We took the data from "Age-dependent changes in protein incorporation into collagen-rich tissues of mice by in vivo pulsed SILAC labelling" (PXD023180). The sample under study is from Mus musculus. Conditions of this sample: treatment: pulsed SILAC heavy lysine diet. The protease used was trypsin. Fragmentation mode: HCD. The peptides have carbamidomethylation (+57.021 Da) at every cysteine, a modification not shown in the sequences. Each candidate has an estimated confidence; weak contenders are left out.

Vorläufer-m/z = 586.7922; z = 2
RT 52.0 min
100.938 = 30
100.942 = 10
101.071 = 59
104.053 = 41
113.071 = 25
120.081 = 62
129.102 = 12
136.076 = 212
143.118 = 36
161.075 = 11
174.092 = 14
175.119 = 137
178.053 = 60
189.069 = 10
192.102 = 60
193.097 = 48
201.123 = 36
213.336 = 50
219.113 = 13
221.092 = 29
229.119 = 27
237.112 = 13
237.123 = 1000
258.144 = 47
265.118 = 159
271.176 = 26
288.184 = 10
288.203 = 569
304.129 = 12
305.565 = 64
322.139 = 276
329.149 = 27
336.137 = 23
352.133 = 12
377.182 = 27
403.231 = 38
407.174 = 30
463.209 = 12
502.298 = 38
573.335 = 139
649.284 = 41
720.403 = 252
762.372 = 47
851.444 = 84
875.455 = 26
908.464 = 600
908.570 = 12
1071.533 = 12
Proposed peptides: {"TYGMFAVDLR": "high, 99%"}
Chemical formula: C53H81N13O15S
Calculated monoisotopic mass: 1171.5696 Da
Precursor mass error: +0.2 ppm
Intensity explained: 85%
Protein: Cartilage intermediate layer protein 2 (Cilp2, D3Z7H8)
Residues: 640-649
Protein's organism: Mus musculus
Measured neutral mass: 1171.570 Da
Ions assigned:
- y1, 175.119
- y2, 288.203
- y3, 403.231
- y4, 502.298
- y5, 573.335
- y6, 720.403
- y7, 851.444
- y8, 908.464
- y9, 1071.533
- b2, 265.118
- b3, 322.139
- y2-NH3, 271.176
- b3-H2O, 304.129
- a2, 237.123
- int(GM-CO), 161.075
- int(GM), 189.069
- int(YG-CO), 193.097
- int(DL-CO), 201.123
- int(FA), 219.113
- int(YG), 221.092
- int(DL), 229.119
- int(GMF), 336.137
- int(YGM), 352.133
- int(GMFA), 407.174
- imm(M), 104.053
- imm(F), 120.081
- imm(Y), 136.076